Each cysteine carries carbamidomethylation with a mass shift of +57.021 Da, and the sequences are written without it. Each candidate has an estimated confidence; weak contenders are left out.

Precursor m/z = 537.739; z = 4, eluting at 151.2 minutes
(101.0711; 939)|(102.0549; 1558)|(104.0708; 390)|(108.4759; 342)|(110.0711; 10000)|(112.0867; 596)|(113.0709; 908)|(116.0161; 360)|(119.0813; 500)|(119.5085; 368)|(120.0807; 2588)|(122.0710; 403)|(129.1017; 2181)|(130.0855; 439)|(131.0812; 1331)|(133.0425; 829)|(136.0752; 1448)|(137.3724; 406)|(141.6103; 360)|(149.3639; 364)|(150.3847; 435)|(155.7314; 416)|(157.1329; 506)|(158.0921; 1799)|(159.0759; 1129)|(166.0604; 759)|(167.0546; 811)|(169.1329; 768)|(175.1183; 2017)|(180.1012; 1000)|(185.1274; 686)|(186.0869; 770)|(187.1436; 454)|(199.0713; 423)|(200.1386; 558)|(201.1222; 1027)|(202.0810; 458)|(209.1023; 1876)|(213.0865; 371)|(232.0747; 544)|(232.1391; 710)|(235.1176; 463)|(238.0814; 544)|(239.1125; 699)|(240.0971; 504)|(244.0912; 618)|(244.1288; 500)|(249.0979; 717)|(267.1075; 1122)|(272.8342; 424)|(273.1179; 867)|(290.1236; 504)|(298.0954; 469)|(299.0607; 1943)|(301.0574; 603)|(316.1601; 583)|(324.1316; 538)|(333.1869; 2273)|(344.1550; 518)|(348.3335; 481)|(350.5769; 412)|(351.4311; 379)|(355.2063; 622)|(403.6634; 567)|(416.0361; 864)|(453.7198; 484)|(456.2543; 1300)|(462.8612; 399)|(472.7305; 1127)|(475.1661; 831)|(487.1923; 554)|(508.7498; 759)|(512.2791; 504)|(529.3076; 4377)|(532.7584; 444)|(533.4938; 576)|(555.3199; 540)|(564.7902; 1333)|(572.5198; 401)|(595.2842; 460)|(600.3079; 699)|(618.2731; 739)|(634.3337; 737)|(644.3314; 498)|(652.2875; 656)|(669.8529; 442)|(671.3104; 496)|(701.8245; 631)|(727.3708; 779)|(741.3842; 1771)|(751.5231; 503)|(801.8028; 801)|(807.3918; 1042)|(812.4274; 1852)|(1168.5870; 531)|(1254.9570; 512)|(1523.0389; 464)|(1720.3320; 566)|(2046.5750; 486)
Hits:
#1 TCHEFNCAIAHYDPVTGR [near certain, 99%]
PTMs: only the fixed ones
Monoisotopic mass: 2146.9313 Da
Intensity explained: 40%
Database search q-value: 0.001
Protein's organism: Brugia malayi
Order not shown by the fragments: T1-C7, I9-A10, P14-V15
Assigned peaks:
mz,ion
102.0549,E immonium
110.0711,H immonium
112.0867,R-NH3 immonium
120.0807,F immonium
133.0425,C(cam) immonium
136.0752,Y immonium
158.0921,y(1)-NH3
175.1183,y(1)
232.1391,y(2)
316.1601,y(3)-NH3
333.1869,y(3)
472.7305,y(8)^2+
475.1661,b(7)^2+
487.1923,internal AHYD
512.2791,y(5)-NH3
529.3076,y(5)
564.7902,y(10)^2+
600.3079,y(11)^2+
644.3314,y(6)
801.8028,b(13)-NH3^2+
807.3918,y(7)

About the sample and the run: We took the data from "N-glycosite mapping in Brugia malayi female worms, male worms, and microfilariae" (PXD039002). The sample is from Brugia malayi. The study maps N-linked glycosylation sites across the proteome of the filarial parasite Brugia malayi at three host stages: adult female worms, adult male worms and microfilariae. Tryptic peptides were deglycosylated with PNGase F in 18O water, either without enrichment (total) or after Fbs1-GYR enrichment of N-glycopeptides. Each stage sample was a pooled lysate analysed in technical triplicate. Sample conditions: material: whole worms; time: adult male; treatment: PNGase F deglycosylation in 18O water; extract: total tryptic peptides (no enrichment). Digestion was done with trypsin. Acquired on Q Exactive.